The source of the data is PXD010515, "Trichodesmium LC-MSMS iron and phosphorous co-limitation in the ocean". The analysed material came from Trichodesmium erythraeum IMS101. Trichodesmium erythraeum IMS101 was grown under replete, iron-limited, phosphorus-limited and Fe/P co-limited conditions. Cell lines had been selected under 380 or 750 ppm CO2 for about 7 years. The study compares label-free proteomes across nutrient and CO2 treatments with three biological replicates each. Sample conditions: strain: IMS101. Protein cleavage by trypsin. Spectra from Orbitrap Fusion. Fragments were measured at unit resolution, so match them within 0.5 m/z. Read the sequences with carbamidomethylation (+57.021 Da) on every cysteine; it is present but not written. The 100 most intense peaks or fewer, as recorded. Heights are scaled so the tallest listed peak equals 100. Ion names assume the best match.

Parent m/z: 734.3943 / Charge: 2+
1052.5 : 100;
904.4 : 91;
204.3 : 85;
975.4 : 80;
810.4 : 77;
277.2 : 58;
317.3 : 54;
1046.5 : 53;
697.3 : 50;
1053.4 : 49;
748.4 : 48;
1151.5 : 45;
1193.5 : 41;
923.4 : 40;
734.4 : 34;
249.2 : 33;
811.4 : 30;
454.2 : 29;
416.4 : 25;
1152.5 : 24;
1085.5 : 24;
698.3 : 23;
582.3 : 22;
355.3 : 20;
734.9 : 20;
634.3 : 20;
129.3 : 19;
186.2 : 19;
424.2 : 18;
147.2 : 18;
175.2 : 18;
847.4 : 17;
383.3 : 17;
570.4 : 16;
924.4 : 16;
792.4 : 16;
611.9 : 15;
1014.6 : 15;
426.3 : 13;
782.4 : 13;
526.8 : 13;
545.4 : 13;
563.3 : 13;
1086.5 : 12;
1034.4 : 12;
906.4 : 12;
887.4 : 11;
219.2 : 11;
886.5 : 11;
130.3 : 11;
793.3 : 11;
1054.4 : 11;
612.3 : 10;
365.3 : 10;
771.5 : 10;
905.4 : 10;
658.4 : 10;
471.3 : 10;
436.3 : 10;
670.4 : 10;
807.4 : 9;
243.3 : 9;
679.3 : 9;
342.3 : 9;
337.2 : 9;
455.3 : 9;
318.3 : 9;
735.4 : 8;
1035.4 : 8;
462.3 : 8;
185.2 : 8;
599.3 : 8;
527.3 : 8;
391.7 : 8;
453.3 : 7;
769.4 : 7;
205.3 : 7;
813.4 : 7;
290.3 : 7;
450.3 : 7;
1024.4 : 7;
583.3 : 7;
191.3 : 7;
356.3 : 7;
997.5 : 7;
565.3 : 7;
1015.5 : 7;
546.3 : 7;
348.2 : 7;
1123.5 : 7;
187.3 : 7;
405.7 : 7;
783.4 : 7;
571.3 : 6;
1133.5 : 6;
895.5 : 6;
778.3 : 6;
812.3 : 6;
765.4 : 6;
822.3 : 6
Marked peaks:
147.2  y1
204.3  y2
317.3  y3
416.4  y4
545.4  y5
658.4  y6
771.5  y7
886.5  y8
1014.6  y9
1085.5  y10
611.9  y11++
383.3  b4
454.2  b5
582.3  b6
697.3  b7
810.4  b8
405.7  b8++
923.4  b9
1052.5  b10
1151.5  b11
186.2  y2-H2O
527.3  y5-H2O
997.5  y9-NH3
365.3  b4-H2O
436.3  b5-H2O
565.3  b6-NH3
679.3  b7-H2O
792.4  b8-H2O
906.4  b9-NH3
1034.4  b10-H2O
1133.5  b11-H2O
355.3  a4
426.3  a5
782.4  a8
895.5  a9
1024.4  a10
1123.5  a11
455.3  b5 iso1
583.3  b6 iso1
698.3  b7 iso1
811.4  b8 iso1
924.4  b9 iso1
1015.5  y9 iso1
1053.4  b10 iso1
1086.5  y10 iso1
1152.5  b11 iso1
Rank 1: TGSHAQDILEVIGK, probability 0.99
Modifications: none | Formula: C63H106N18O22 | Cleavages seen: 11 of 13 | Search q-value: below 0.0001 | Source protein: thioredoxin-dependent peroxiredoxin (Tery_3959, Q10XN9) | Position in protein: 132-145 | Protein's organism: Trichodesmium erythraeum | Observed mass: 1466.774 Da | Order not shown by the fragments: T1-S3